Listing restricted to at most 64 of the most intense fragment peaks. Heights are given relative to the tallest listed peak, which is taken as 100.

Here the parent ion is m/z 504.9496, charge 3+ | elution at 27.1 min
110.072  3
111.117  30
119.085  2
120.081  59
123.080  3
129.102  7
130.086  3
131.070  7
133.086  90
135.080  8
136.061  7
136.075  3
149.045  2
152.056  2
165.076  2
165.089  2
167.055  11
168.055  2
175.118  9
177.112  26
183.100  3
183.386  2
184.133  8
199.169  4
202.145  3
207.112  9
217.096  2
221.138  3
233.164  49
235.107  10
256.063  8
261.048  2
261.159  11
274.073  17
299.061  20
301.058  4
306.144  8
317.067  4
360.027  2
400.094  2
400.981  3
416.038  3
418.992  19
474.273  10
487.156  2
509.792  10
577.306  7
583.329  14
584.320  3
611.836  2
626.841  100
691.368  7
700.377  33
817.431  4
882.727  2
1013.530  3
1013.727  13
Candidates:
1. LFSFAITRPASFR (confidence 99%)
Monoisotopic mass: 1511.8249 Da; Bonds covered: 7 of 12; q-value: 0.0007; Protein's organism: Caulobacter vibrioides; Precursor neutral mass: 1511.827 Da
Explained peaks: 120.08 -> Imm-F | 175.12 -> y1 | 207.11 -> internal FS-CO | 217.10 -> internal FS-H2O | 233.16 -> a2 | 235.11 -> internal FS | 261.16 -> b2 | 306.14 -> internal SFA | 474.27 -> y8++ | 509.79 -> y9++ | 577.31 -> y5 | 583.33 -> y10++ | 626.84 -> y11++ | 691.37 -> y12-H2O++ | 700.38 -> y12++ | 817.43 -> y7-NH3

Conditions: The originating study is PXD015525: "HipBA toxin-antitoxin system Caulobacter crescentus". The sample derives from Caulobacter vibrioides NA1000. Experimental condition: strain: NA1000; material: cells; genotype: wild type; time: exponential phase; medium: PYE; extract: SCX fraction, IMAC phosphopeptide enrichment. Protease: trypsin. Mass spectrometer: Q Exactive. Fragmentation method: HCD.